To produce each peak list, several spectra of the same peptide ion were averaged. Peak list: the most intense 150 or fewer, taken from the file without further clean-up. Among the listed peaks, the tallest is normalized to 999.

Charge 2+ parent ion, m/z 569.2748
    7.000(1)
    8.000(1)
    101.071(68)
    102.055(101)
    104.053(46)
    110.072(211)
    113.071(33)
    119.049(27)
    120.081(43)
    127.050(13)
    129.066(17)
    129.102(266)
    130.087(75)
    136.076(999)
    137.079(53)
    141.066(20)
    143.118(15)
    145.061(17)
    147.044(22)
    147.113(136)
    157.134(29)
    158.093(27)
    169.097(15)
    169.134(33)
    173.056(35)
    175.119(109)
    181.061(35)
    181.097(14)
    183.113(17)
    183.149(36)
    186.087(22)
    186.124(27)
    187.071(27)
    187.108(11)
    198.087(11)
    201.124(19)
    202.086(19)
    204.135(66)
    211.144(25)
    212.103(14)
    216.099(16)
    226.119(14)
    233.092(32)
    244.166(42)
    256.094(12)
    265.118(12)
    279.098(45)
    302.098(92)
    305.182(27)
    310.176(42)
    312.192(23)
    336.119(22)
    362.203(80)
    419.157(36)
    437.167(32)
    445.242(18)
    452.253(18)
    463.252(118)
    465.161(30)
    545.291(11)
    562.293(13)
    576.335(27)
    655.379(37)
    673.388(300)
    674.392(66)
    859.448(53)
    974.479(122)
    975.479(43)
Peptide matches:
* YN(deam)GEPLTGTGK	very high
Modified residues: deamidation on N2
Formula: C49H76N12O19
Monoisotopic mass: 1136.5350 Da
Matched intensity: 73%
Bonds covered: 10 of 10
From protein: AsmA family protein YhjG (yhjG, P37645)
Species: Escherichia coli
Residues the ladder does not order: none
Marked peaks: 102.055 imm(E) | 129.102 y1-18 | 130.087 y1-17 | 136.076 imm(Y) | 137.079 imm(Y) isotope | 145.061 internal N(deam)G-28 | 147.113 y1 | 173.056 internal N(deam)G | 183.149 internal PL-28 | 186.124 y2-18 | 187.071 internal GE | 187.108 y2-17 | 198.087 internal GTG-18 | 204.135 y2 | 211.144 internal PL | 216.099 internal GTG | 279.098 b2 | 302.098 internal N(deam)GE | 305.182 y3 | 312.192 internal PLT | 336.119 b3 | 362.203 y4 | 437.167 a4 | 445.242 y5-18 | 463.252 y5 | 465.161 b4 | 576.335 y6 | 655.379 y7-18 | 673.388 y7 | 674.392 y7 isotope | 859.448 y9 | 974.479 y10 | 975.479 y10 isotope

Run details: The sample material stems from Escherichia coli. MS2 fragmentation method: HCD.